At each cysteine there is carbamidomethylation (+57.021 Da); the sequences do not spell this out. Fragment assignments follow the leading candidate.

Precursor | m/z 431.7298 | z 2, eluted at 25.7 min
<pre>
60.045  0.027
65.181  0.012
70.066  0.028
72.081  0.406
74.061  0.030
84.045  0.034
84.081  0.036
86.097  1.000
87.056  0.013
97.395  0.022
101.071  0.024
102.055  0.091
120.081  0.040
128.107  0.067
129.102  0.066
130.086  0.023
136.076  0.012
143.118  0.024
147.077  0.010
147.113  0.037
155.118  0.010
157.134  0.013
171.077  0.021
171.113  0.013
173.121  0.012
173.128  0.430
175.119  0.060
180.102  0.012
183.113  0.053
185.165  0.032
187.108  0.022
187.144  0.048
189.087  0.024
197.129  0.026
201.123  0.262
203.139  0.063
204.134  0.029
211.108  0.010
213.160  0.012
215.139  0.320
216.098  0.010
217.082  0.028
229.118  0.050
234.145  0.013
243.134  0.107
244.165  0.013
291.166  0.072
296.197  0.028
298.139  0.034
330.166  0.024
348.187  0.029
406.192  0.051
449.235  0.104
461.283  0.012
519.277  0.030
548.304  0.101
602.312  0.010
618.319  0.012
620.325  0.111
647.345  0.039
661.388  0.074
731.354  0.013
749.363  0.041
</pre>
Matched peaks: y(1) 147.113; y(2) 204.134; y(3) 291.166; y(4) 406.192; y(5) 519.277; y(6) 620.325; y(7) 749.363; b(2) 243.134; y(1)-H2O 129.102; y(1)-NH3 130.086; y(2)-NH3 187.108; y(6)-H2O 602.312; y(7)-H2O 731.354; a(2) 215.139; int(LD-CO) 201.123; int(LD) 229.118; int(TLD) 330.166; immonium S 60.045; immonium T 74.061; immonium E-H2O 84.045; immonium K-NH3 84.081; immonium L/I 86.097; immonium E 102.055
Peptide: LETLDSGK (0.99)
Calculated mass: 861.4444 Da; Precursor mass error: +0.8 ppm; Share of listed intensity explained: 55%; Backbone bonds with an ion: 7 of 7; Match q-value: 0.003; Neutral mass: 861.445 Da; Termini: one end was not made by the enzyme; Stretches of unproven order: none

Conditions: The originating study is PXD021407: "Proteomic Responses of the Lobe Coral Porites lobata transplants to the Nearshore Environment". In terms of species, the sample is from Porites lobata. Experimental condition: material: coral fragment; extract: host S9 post-mitochondrial protein fraction, tryptic digest. The sample was digested using trypsin. Instrument: Q Exactive, HCD.